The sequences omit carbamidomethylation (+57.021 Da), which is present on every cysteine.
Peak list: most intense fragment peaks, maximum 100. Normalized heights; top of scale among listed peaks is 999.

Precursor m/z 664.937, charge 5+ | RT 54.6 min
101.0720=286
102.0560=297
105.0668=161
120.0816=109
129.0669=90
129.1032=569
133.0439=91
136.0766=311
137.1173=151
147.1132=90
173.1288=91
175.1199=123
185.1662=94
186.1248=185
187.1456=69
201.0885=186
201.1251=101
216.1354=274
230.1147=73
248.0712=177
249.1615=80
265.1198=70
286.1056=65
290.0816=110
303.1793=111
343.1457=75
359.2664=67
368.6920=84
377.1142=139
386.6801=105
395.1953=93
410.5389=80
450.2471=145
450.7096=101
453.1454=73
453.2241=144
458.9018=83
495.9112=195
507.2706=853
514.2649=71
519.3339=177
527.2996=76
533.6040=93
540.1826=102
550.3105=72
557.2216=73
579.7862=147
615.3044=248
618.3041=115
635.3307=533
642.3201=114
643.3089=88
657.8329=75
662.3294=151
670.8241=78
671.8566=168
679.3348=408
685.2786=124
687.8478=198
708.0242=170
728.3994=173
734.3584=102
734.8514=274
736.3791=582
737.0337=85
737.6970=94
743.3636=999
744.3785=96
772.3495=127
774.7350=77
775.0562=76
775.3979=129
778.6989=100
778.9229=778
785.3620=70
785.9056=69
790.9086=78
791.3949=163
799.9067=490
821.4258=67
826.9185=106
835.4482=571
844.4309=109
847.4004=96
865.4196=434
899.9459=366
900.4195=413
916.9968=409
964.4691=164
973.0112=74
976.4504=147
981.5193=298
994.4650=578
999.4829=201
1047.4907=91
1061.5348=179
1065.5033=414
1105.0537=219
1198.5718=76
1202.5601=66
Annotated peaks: 147.1132 y1 +K, 359.2664 y3 +VI, 550.3105 y9^2, 671.8566 y11^2 +NE, 728.3994 y12^2 +L, 778.9229 y13^2 +T, 916.9968 y15^2 +YI, 981.5193 y16^2 +E, 1061.5348 y17^2 +C, 708.0242 y17^3, 1105.0537 y18^2 +S, 737.0337 y18^3, 774.7350 y19^3 +L, 216.1354 b2 +SK, 643.3089 b6, 772.3495 b7 +E, 386.6801 b7^2, 900.4195 b8 +Q, 450.7096 b8^2, 999.4829 b9 +V, 129.1032 y1-H2O, 973.0112 y16-NH3^2, 377.1142 internal-SCE, 453.1454 internal-CEY, 540.1826 internal-SCEY, 557.2216 internal-PESNE, 685.2786 internal-PESNEQ, 101.0720 Q immonium, 102.0560 E immonium, 133.0439 C(cam) immonium, 136.0766 Y immonium
Match: SKPESNEQVLSCEYITLNEPKREDDVIK
Chance of being right: 0.99
Chemical formula: C141H230N38O52S
Share of listed intensity explained: 33%
Bond coverage: 15 of 27
Protein's organism: Homo sapiens
Observed mass: 3319.649 Da
Order not shown by the fragments: S1-K2, P3-N6, Y14-I15, N18-E19, P20-D25, V26-I27

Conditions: Sample: Homo sapiens. Recorded for this sample: extract: whole proteome; method: triplex SILAC (light/medium/heavy), basic reversed-phase fractionation, Q Exactive; silac mix: light DMSO, medium lenalidomide 1 uM, heavy lenalidomide 10 uM; fraction: 20. Cleavage enzyme: trypsin. Dissociation method: HCD.